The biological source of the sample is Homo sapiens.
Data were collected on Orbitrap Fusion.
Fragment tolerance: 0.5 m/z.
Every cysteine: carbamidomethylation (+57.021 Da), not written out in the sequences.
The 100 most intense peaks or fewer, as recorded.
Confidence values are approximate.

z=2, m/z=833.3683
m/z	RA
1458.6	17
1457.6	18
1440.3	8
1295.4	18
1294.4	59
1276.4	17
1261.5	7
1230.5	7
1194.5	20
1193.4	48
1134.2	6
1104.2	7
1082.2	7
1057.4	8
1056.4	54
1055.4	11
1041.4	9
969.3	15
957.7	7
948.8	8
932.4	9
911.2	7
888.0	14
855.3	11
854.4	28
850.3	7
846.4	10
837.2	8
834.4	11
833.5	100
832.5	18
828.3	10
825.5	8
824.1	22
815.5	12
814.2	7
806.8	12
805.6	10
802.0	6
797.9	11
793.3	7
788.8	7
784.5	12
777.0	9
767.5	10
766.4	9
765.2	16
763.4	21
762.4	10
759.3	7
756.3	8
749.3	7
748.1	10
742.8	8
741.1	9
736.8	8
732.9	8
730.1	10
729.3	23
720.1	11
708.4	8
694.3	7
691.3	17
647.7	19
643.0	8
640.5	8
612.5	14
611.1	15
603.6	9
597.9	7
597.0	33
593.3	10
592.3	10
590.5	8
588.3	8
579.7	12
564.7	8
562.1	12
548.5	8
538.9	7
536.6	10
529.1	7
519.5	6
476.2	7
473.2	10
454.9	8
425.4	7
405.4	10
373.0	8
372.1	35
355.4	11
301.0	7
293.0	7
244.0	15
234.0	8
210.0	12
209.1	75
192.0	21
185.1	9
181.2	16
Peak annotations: 185.1 y1 +R[Label:13C(6)15N(4)], 691.3 y5, 854.4 y6 +Y, 969.3 y7 +D, 1056.4 y8 +S, 1193.4 y9 +H, 597.0 y9 2+, 1294.4 y10 +T, 647.7 y10 2+, 1457.6 y11 +Y, 729.3 y11 2+, 797.9 y12 2+ +H, 209.1 b2 +AH, 372.1 b3 +Y, 473.2 b4 +T, 592.3 b5-H2O, 373.0 b3 M+1, 855.3 y6 M+1, 1057.4 y8 M+1, 1194.5 y9 M+1, 1295.4 y10 M+1, 1458.6 y11 M+1
Putative peptide: AHYTHSDYQYSQR[Label:13C(6)15N(4)] 99%
Mass error: +0.8 ppm
Explained intensity: 39%
Protein: Plakophilin-2 (PKP2, Q99959)
Position in protein: 159-171
Taxon: Homo sapiens
Precursor neutral mass: 1664.722 Da